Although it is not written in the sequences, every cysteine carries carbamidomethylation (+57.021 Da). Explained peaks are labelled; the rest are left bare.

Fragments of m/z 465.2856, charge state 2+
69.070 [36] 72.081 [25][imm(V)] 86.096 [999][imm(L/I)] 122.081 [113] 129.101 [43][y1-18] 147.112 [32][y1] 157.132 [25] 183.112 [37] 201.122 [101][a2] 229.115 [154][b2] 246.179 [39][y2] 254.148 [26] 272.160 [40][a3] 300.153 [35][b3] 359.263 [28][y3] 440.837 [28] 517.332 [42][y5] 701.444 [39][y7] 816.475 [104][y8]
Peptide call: IDALSALVK [confident, 99%]
Chemical formula: C42H76N10O13
Theoretical neutral mass: 928.5593 Da

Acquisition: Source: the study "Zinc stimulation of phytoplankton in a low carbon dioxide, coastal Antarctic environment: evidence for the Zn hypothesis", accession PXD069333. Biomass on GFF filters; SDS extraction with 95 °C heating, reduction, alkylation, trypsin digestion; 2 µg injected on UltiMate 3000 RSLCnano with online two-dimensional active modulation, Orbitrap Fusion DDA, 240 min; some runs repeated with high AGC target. Sample details: organism: marine phytoplankton community (marine metagenome); material: seawater particulate biomass on GFF filter; setting: coastal Antarctic surface ocean, shipboard incubation; treatment: iron + zinc. The proteins were cleaved with trypsin. Instrument of acquisition: Orbitrap Fusion.